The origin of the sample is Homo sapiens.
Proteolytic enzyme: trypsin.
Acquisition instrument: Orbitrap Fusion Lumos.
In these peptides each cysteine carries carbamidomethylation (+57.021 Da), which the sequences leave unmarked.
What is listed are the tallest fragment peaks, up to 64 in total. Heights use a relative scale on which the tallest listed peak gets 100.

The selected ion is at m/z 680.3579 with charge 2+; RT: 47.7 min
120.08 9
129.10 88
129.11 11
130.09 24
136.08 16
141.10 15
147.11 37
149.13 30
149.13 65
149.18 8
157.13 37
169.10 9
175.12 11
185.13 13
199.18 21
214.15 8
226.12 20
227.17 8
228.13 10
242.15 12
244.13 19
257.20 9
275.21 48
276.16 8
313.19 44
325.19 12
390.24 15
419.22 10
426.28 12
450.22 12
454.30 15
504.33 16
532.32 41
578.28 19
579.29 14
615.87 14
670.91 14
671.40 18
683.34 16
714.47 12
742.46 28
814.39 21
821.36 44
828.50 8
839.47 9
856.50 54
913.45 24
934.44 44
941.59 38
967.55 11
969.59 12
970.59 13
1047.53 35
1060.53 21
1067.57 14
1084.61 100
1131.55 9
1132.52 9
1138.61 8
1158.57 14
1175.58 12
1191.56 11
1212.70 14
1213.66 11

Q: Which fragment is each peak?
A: 129.10 y1-H2O | 313.19 b3 | 934.44 y9 | 821.36 y8 | 157.13 a2 | 147.11 y1 | 1047.53 y10 | 130.09 y1-NH3 | 578.28 y6 | 579.29 y11-H2O²⁺ | 1158.57 y11-NH3 | 185.13 b2 | 1175.58 y11 | 450.22 y4 | 426.28 b4 | 839.47 b8 | 276.16 y2

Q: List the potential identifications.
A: AIQILNEGASSEK [firm, 99%]

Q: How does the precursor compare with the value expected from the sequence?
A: Calc. m/z 680.3594, error -2.1 ppm.

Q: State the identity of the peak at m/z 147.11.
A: m/z 147.11 is identified as y1, representing the last residue (K), charge 1+.

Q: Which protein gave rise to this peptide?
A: GATOR2 complex protein MIOS (MIOS, Q9NXC5), residues 537 to 549.

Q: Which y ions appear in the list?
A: y1, y2, y4, y6, y8, y9, y10 and y11.